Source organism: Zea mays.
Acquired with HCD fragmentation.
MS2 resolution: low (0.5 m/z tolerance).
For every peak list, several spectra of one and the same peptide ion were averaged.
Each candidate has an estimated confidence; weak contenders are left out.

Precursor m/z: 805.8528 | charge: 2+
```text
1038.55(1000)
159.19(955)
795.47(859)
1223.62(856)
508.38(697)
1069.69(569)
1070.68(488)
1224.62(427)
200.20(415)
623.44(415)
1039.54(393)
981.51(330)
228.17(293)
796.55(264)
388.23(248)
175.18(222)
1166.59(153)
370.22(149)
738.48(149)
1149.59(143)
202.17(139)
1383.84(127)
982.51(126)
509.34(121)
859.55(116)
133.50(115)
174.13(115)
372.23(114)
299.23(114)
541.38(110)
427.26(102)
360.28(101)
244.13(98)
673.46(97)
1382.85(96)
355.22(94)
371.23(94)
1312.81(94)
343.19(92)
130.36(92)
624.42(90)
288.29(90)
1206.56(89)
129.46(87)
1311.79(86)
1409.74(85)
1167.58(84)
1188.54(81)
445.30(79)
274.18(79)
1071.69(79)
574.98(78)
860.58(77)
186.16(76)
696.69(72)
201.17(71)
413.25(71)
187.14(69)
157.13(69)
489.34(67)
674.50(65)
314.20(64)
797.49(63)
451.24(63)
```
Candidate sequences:
* NSWGQGWGDDGYIR: 0.99
Bonds covered: 12 of 13; Order not shown by the fragments: N1-S2
Annotation:
- y1, 175.18
- y2, 288.29
- y3, 451.24
- y4, 508.38
- y5, 623.44
- y6, 738.48
- y7, 795.47
- y8, 981.51
- y9, 1038.55
- y10, 1166.59
- y11, 1223.62
- y12, 1409.74
- b2, 202.17
- b3, 388.23
- b4, 445.30
- y1-H2O, 157.13
- y10-NH3, 1149.59
- y10-H2O^2, 574.98
- y11-NH3, 1206.56
- b3-H2O, 370.22
- b4-H2O, 427.26
- a2, 174.13
- a3, 360.28
- W immonium, 159.19
- y4 M+1, 509.34
- y5 M+1, 624.42
- y7 M+1, 796.55
- y8 M+1, 982.51
- y9 M+1, 1039.54
- y10 M+1, 1167.58
- y11 M+1, 1224.62